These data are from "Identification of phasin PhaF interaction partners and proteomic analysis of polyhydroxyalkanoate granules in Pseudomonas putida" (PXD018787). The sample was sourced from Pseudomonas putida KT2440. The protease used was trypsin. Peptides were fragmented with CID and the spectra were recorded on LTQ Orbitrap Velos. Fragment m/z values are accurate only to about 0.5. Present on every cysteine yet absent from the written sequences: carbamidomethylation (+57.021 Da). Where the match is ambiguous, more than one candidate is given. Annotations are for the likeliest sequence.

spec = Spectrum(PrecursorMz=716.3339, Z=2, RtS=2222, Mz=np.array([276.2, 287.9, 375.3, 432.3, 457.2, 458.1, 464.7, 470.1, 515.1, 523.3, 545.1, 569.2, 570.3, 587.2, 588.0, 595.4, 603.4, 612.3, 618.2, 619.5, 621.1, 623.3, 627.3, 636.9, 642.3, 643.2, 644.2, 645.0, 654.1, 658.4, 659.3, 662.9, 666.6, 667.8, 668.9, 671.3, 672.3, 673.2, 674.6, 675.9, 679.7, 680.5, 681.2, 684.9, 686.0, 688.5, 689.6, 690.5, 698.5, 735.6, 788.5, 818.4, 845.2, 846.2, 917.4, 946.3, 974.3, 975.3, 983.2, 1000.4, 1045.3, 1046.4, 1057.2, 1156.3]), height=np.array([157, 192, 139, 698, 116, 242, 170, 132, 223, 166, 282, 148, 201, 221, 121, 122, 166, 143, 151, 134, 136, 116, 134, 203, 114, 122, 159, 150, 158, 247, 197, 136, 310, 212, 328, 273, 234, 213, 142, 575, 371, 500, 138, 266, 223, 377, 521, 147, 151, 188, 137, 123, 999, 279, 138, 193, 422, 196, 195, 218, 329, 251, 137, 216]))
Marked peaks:
y4: 432.3
y5 +I: 545.1
y8 +GDQ: 845.2
y9 +E: 974.3
y10 +A: 1045.3
y10²⁺: 523.3
b3 +GDD: 287.9
b5 +VA: 458.1
b6 +E: 587.2
b7 +G: 644.2
b10 +DQI: 1000.4
b11 +G: 1057.2
b12 +V: 1156.3
b10-NH3: 983.2
y8 isotope: 846.2
y9 isotope: 975.3
y10 isotope: 1046.4
Likeliest peptide: GDDVAEGDQIGVTR (prob. 99%)
Modified residues: none
Chemical formula: C57H94N18O25
Monoisotopic mass: 1430.6638 Da
Backbone bonds with an ion: 9 of 13
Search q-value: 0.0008
Protein match: Putative glutamine transport system permease protein GlnP (PP_5023, Q88D06)
Neutral mass: 1430.653 Da
Order taken from the database: G1-D3, D8-Q9, T13-R14